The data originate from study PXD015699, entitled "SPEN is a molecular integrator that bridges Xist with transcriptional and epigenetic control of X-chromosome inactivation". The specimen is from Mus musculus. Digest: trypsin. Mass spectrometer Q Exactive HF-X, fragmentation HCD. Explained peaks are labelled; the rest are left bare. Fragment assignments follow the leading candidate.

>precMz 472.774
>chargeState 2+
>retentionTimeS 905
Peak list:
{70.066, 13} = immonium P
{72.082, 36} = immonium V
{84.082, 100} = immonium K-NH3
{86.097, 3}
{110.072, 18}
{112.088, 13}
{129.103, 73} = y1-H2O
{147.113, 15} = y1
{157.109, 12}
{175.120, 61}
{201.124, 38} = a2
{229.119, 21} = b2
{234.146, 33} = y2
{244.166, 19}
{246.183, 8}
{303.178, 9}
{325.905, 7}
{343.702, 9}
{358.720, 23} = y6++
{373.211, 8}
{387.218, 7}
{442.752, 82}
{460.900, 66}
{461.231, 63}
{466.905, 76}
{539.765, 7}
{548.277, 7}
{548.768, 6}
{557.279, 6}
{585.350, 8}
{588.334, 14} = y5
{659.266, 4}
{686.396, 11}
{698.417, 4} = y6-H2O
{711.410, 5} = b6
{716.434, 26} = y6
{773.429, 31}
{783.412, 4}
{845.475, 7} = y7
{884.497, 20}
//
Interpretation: VEKKPESK (0.99)
Mods: none; Formula: C41H73N11O14; Calculated monoisotopic mass: 943.5338 Da; Bond coverage: 5 of 7; Protein match: YLP motif-containing protein 1 (Ylpm1, Q9R0I7); Location: 1050-1057; Organism: Mus musculus